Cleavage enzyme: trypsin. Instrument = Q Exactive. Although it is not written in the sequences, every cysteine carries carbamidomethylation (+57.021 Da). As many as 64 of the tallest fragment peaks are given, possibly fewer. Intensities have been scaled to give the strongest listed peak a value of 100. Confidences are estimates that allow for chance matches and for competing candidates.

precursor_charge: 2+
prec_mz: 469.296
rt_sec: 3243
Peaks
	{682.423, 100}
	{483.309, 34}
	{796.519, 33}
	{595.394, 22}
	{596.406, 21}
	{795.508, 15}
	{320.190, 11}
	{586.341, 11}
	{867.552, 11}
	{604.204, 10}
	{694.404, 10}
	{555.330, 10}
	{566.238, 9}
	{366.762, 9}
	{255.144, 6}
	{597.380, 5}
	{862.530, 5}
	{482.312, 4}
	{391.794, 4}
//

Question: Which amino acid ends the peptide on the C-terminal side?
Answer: Residue: arginine (R).

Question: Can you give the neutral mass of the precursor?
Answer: A neutral mass of 936.577 Da follows from (m/z − 1.00728) × 2.

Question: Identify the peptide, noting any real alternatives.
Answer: AALSLPLPR
Estimated probability: 0.99
Other contenders: nothing close

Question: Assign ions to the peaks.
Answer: {"y2-NH3": 255.144, "y4": 482.312, "y5": 595.394, "y6": 682.423, "y7": 795.508}

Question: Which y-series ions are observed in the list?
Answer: y4, y5, y6 and y7.